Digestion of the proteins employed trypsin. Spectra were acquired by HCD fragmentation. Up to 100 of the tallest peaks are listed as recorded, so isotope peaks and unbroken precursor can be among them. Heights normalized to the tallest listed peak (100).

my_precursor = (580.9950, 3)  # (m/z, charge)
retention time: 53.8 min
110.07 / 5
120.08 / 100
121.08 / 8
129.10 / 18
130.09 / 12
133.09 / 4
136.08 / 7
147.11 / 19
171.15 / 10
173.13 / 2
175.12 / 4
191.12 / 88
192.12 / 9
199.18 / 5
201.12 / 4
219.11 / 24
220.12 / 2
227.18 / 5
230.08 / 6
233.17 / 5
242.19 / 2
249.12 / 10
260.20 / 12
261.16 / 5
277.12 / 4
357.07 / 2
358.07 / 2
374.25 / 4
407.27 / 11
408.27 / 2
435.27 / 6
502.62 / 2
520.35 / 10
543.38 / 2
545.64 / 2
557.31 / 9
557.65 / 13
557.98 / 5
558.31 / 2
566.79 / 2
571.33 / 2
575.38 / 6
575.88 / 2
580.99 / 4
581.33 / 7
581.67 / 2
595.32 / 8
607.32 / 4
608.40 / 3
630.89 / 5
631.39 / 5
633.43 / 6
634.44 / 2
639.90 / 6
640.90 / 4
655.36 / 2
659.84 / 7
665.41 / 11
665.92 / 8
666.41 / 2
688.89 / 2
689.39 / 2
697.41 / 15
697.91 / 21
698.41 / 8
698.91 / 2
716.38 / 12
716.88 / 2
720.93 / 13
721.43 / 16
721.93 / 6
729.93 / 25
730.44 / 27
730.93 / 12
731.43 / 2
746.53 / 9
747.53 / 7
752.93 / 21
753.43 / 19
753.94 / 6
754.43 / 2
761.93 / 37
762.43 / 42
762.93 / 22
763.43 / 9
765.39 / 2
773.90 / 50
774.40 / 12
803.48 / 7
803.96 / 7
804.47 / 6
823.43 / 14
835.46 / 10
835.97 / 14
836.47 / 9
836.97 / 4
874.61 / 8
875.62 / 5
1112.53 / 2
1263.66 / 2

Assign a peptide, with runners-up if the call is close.
* AFEDEM[Oxidation]KKLLLFLK: almost certain, 99%

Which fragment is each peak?
147.11 y1, 260.20 y2, 407.27 y3, 520.35 y4, 633.43 y5, 874.61 y7, 575.38 y9 2+, 639.90 y10 2+, 697.41 y11 2+, 761.93 y12 2+, 835.46 y13 2+, 557.31 y13 3+, 219.11 b2, 129.10 y1-H2O, 130.09 y1-NH3, 242.19 y2-H2O, 630.89 y10-H2O 2+, 665.41 y11-CH4SO 2+, 688.89 y11-NH3 2+, 729.93 y12-CH4SO 2+, 752.93 y12-H2O 2+, 191.12 a2, 580.99 precursor 3+, 199.18 int(LL-CO), 227.18 int(LL), 233.17 int(LF-CO), 249.12 int(FE-CO), 261.16 int(LF), 277.12 int(FE), 374.25 int(LLF), 120.08 immonium F, 121.08 immonium F M+1, 192.12 a2 M+1, 220.12 b2 M+1, 408.27 y3 M+1, 557.65 y13 3+ M+1, 557.98 y13 3+ M+2, 575.88 y9 2+ M+1, 631.39 y10-H2O 2+ M+1, 634.44 y5 M+1, 665.92 y11-CH4SO 2+ M+1, 697.91 y11 2+ M+1, 698.41 y11 2+ M+2, 698.91 y11 2+ M+3, 730.44 y12-CH4SO 2+ M+1, 730.93 y12-CH4SO 2+ M+2, 731.43 y12-CH4SO 2+ M+3, 753.43 y12-H2O 2+ M+1, 753.94 y12-H2O 2+ M+2, 762.43 y12 2+ M+1, 762.93 y12 2+ M+2, 763.43 y12 2+ M+3, 835.97 y13 2+ M+1, 836.47 y13 2+ M+2, 836.97 y13 2+ M+3, 875.62 y7 M+1